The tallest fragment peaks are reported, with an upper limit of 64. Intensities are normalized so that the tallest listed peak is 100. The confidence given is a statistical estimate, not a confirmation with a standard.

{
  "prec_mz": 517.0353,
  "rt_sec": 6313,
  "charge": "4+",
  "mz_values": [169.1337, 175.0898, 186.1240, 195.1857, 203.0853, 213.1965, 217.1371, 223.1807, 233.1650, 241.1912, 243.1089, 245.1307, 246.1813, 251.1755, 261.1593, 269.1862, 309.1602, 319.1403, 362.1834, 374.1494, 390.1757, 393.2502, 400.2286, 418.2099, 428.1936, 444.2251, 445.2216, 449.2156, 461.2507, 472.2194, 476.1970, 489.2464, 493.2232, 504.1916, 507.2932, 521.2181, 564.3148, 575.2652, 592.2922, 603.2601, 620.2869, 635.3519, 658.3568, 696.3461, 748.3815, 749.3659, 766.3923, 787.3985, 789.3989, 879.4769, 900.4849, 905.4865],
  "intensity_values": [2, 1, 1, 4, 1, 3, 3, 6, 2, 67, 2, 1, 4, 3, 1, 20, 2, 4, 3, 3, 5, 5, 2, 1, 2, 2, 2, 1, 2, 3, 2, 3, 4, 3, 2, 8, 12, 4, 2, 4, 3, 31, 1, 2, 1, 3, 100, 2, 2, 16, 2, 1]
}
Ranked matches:
* FLVPHVDPFILEYK[Carbamidomethyl]YK (less likely, 30%)
* FLVPHVDPFILEYKYK[Carbamidomethyl] (less likely, 5%)
* something unlisted (more likely than not, 65%)
Same sequence; the site is what is uncertain.
Annotation under the best match: y4 = 658.3568, y5 = 787.3985, y6 = 900.4849, y7 2+ = 507.2932, b2 = 261.1593, b8 = 905.4865, a2 = 233.1650

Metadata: The sample originates from Bombyx mori. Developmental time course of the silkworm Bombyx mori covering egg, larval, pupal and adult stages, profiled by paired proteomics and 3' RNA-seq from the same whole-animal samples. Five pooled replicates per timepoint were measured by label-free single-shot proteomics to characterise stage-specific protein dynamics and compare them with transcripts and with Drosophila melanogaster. Sample details: material: whole animal; time: egg, freshly laid (white); stage: egg. Proteolytic enzyme: trypsin. Fragmentation: HCD; instrument: Orbitrap Exploris 480.